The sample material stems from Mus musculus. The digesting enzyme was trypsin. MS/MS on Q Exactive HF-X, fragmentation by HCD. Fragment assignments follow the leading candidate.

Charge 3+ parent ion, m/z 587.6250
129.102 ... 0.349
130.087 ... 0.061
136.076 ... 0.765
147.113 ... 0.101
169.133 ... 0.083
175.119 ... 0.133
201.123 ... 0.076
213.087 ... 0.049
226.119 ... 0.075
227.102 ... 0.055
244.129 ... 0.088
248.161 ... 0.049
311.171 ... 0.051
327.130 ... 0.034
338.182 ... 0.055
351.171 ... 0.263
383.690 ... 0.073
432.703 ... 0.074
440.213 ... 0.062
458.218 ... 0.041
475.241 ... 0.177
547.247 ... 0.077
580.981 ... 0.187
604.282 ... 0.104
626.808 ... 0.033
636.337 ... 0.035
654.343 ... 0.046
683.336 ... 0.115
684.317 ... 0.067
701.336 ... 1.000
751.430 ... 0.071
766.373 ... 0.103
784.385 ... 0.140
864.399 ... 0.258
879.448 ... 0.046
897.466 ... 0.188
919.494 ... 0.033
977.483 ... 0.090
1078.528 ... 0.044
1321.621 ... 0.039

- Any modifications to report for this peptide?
  Modifications to report: none.

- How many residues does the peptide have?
  Residue count: 14.

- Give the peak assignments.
  175.119 [y1+ +R], 338.182 [y2+ +Y], 475.241 [y3+ +H], 604.282 [y4+ +E], 701.336 [y5+ +P], 351.171 [y5++], 864.399 [y6+ +Y], 432.703 [y6++], 977.483 [y7+ +L], 1078.528 [y8+ +T], 1321.621 [y10+ +NE], 244.129 [b2+ +KD], 683.336 [b6+], 784.385 [b7+ +T], 897.466 [b8+ +L], 458.218 [y3-NH3+], 226.119 [b2-H2O+], 227.102 [b2-NH3+], 766.373 [b7-H2O+], 383.690 [b7-H2O++], 879.448 [b8-H2O+], 213.087 [internal DP], 311.171 [internal PVN], 440.213 [internal PVNE], 654.343 [internal PVNETL], 136.076 [immonium Y]

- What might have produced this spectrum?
  * KDPVNETLYPEHYR, probability 99%

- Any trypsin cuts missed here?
  Yes, 1: after K1.

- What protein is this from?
  DNA (cytosine-5)-methyltransferase 1 (Dnmt1, P13864), residues 965 to 978.

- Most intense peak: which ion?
  Ion y5+ is the peak at m/z 701.336: the last 5 residues (PEHYR), charge 1+.